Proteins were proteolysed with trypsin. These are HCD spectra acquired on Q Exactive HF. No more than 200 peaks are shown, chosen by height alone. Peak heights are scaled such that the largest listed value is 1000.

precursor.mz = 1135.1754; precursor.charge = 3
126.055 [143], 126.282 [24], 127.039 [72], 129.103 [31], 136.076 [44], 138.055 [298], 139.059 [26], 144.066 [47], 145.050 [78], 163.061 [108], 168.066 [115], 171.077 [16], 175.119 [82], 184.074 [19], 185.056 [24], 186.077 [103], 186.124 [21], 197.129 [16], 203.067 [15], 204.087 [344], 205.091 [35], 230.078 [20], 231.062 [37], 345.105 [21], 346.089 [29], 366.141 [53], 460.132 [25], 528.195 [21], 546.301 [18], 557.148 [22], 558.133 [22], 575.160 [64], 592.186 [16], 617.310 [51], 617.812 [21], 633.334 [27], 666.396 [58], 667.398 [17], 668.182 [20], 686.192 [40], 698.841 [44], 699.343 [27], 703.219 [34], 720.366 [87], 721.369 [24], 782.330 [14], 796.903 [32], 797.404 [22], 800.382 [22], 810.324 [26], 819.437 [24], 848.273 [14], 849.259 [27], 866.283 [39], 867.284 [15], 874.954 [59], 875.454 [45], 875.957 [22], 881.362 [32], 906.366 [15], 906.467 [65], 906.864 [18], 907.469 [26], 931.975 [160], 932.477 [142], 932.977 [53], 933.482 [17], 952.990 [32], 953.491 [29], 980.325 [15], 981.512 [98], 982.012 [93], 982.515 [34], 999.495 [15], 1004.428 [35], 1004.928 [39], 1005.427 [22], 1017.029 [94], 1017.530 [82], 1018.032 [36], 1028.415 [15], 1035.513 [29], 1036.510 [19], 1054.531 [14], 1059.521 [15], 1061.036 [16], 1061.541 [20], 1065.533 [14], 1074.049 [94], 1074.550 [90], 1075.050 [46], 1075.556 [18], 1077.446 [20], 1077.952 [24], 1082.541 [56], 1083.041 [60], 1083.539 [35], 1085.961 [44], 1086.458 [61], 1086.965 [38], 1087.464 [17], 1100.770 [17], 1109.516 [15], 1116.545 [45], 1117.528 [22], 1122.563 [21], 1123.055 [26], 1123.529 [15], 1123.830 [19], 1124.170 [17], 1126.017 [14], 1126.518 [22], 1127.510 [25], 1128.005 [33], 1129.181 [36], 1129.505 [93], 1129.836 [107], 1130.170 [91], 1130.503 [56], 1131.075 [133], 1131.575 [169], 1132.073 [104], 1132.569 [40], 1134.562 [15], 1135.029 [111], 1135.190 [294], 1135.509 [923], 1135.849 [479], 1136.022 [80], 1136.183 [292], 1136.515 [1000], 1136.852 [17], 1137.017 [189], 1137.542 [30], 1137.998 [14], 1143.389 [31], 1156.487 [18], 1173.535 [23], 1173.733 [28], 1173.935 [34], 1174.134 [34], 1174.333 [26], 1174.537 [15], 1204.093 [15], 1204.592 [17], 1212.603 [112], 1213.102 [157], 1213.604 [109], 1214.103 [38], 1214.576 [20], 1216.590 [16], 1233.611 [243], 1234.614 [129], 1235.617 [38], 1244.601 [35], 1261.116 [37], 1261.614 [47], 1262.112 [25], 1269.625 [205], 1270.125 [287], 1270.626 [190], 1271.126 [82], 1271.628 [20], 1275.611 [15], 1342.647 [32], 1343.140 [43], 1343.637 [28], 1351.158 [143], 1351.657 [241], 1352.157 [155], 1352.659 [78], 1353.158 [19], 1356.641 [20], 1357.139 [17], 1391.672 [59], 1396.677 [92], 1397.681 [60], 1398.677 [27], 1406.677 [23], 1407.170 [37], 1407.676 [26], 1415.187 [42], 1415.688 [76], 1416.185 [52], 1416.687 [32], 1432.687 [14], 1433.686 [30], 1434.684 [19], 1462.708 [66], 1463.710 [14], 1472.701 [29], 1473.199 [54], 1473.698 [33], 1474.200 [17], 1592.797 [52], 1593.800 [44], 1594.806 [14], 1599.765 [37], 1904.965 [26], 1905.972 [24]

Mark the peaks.
y1 +R: 175.119
y5: 546.301
y6 +S: 633.334
y7 +S: 720.366
y8 +V: 819.437
y9 +S: 906.467
y10 +E: 1035.513
y12 +PT: 1233.611
y12^2+: 617.310
y13 +Y: 1396.677
y13^2+: 698.841
y15 +PV: 1592.797
y15^2+: 796.903
y16^2+ +R: 874.954
y17^2+ +N: 931.975
y18^2+ +V: 981.512
y19^2+ +A: 1017.029
y20^2+ +N: 1074.049
y21^2+ +N: 1131.075
y22^2+ +Y: 1212.603
y23^2+ +N: 1269.625
y24^2+ +Y: 1351.158
y25^2+ +Q: 1415.187
y26^2+ +D: 1472.701
b2 +DD: 231.062
b3 +D: 346.089
b4 +N: 460.132
b5 +D: 575.160
b6 +Q: 703.219
b7 +Y: 866.283
b8 +N: 980.325
b9 +Y: 1143.389
b15^2+: 906.366
b17^2+ +PV: 1004.428
b18^2+ +Y: 1085.961
y12-NH3: 1216.590
y20-NH3^2+: 1065.533
y21-NH3^2+: 1122.563
y22-NH3^2+: 1204.093
y23-NH3^2+: 1261.116
y24-NH3^2+: 1342.647
y25-NH3^2+: 1406.677
b5-H2O: 557.148
b5-NH3: 558.133
b6-NH3: 686.192
b7-H2O: 848.273
b7-NH3: 849.259
b18-NH3^2+: 1077.446
a2: 203.067
precursor-H2O^3+: 1129.181
precursor-NH3^3+: 1129.505
int(PV): 197.129
int(DN): 230.078
int(DDN): 345.105
imm. Y: 136.076
y12^2+ isotope: 617.812
y13^2+ isotope: 699.343
y7 isotope: 721.369
y15^2+ isotope: 797.404
b7 isotope: 867.284
y16^2+ isotope: 875.454
y16^2+ 2nd isotope: 875.957
b15^2+ isotope: 906.864
y9 isotope: 907.469
y17^2+ isotope: 932.477
y17^2+ 2nd isotope: 932.977
y17^2+ 3rd isotope: 933.482
y18^2+ isotope: 982.012
y18^2+ 2nd isotope: 982.515
b17^2+ isotope: 1004.928
b17^2+ 2nd isotope: 1005.427
y19^2+ isotope: 1017.530
y19^2+ 2nd isotope: 1018.032
y10 isotope: 1036.510
y20^2+ isotope: 1074.550
y20^2+ 2nd isotope: 1075.050
y20^2+ 3rd isotope: 1075.556
b18-NH3^2+ isotope: 1077.952
b18^2+ isotope: 1086.458
b18^2+ 2nd isotope: 1086.965
b18^2+ 3rd isotope: 1087.464
y21-NH3^2+ isotope: 1123.055
precursor-NH3^3+ isotope: 1129.836
precursor-NH3^3+ 2nd isotope: 1130.170
precursor-NH3^3+ 3rd isotope: 1130.503
y21^2+ isotope: 1131.575
y21^2+ 2nd isotope: 1132.073
y21^2+ 3rd isotope: 1132.569
y22-NH3^2+ isotope: 1204.592
y22^2+ isotope: 1213.102
y22^2+ 2nd isotope: 1213.604
y22^2+ 3rd isotope: 1214.103
y12 isotope: 1234.614
y12 2nd isotope: 1235.617
y23-NH3^2+ isotope: 1261.614
y23-NH3^2+ 2nd isotope: 1262.112
y23^2+ isotope: 1270.125
y23^2+ 2nd isotope: 1270.626
y23^2+ 3rd isotope: 1271.126
y24-NH3^2+ isotope: 1343.140
y24-NH3^2+ 2nd isotope: 1343.637
y24^2+ isotope: 1351.657
y24^2+ 2nd isotope: 1352.157
y24^2+ 3rd isotope: 1352.659
y13 isotope: 1397.681
y13 2nd isotope: 1398.677
y25-NH3^2+ isotope: 1407.170
y25-NH3^2+ 2nd isotope: 1407.676
y25^2+ isotope: 1415.688
y25^2+ 2nd isotope: 1416.185
y25^2+ 3rd isotope: 1416.687
y26^2+ isotope: 1473.199
y26^2+ 2nd isotope: 1473.698
y26^2+ 3rd isotope: 1474.200
y15 isotope: 1593.800
y15 2nd isotope: 1594.806

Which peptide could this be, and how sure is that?
DDDNDQYNYNNAVNRPVYPTESVSSGSVQR
Probability correct: 0.99
Competing matches: none

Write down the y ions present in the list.
y1, y5, y6, y7, y8, y9, y10, y12, y13, y15, y16, y17, y18, y19, y20, y21, y22, y23, y24, y25 and y26.

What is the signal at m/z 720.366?
m/z 720.366 is due to y7, that is, the last 7 residues (SSGSVQR), charge 1+.

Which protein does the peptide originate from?
Paralytic peptide (BmPP, Q95YI2), residues 51 to 80.

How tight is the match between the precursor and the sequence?
The calculated value is m/z 1135.1734, and the resulting error is +1.7 ppm.